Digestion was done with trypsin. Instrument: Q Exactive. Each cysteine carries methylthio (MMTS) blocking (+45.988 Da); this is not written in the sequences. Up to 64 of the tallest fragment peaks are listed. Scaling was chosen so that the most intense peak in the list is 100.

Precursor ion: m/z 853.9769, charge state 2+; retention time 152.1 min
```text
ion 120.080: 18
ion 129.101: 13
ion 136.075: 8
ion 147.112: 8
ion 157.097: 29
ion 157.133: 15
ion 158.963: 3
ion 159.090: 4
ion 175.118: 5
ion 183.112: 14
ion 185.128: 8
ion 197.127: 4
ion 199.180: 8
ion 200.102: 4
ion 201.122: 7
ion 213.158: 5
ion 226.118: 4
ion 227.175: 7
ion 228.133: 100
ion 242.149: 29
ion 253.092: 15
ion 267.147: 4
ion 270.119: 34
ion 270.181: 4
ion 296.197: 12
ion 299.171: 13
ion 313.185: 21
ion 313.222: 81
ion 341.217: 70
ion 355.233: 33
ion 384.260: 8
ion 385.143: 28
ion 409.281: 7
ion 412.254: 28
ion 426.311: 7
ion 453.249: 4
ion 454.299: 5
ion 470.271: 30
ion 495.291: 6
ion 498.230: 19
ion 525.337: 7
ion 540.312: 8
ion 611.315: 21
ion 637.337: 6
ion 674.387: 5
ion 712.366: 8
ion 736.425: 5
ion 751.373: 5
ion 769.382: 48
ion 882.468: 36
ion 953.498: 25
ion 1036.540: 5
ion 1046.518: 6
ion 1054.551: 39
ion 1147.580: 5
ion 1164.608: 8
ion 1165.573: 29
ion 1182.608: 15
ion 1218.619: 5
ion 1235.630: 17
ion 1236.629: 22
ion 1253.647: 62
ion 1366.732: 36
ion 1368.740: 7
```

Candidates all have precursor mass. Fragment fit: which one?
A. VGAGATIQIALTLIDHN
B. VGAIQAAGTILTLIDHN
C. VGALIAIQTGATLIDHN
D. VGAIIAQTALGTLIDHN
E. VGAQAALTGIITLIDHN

VGAIIAQTALGTLIDHN, listed as D.

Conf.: near certain
Interpreted peaks: {"y2": 270.119, "y3": 385.143, "y4": 498.230, "y5": 611.315, "y6": 712.366, "y7": 769.382, "y8": 882.468, "y9": 953.498, "y10": 1054.551, "y11": 1182.608, "y12": 1253.647, "y13": 1366.732, "b2": 157.097, "b3": 228.133, "b4": 341.217, "b5": 454.299, "b6": 525.337, "y2-NH3": 253.092, "y7-H2O": 751.373, "y10-H2O": 1036.540, "y11-H2O": 1164.608, "y11-NH3": 1165.573, "y12-H2O": 1235.630, "y12-NH3": 1236.629, "b8-H2O": 736.425, "a2": 129.101, "a4": 313.222, "internal-AI-CO": 157.133, "internal-AI": 185.128, "internal-II-CO": 199.180, "internal-AQ": 200.102, "internal-II": 227.175, "internal-GAI": 242.149, "internal-IAQ": 313.185, "internal-GAII": 355.233}